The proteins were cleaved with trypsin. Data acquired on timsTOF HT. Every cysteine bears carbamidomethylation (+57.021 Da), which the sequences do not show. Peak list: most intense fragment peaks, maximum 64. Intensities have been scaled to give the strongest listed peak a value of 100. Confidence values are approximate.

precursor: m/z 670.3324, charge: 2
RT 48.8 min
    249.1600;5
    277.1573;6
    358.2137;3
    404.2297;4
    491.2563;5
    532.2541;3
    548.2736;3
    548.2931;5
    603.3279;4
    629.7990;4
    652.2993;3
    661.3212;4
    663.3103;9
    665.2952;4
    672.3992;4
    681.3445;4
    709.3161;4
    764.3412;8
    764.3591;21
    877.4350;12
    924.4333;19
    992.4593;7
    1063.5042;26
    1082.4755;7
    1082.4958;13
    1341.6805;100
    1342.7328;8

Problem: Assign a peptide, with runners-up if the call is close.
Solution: YLADLTDGSAASR
Confidence: high

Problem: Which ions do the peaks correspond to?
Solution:
y4 404.2297
y5 491.2563
y6 548.2736
y7 663.3103
y8 764.3591
y9 877.4350
y10 992.4593
y11 1063.5042
y11^2 532.2541
b2 277.1573
a2 249.1600
parent-18^2 661.3212

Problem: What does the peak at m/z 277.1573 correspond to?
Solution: The peak at m/z 277.1573 is assigned to b2, which represents the first 2 residues (YL), charge 1+.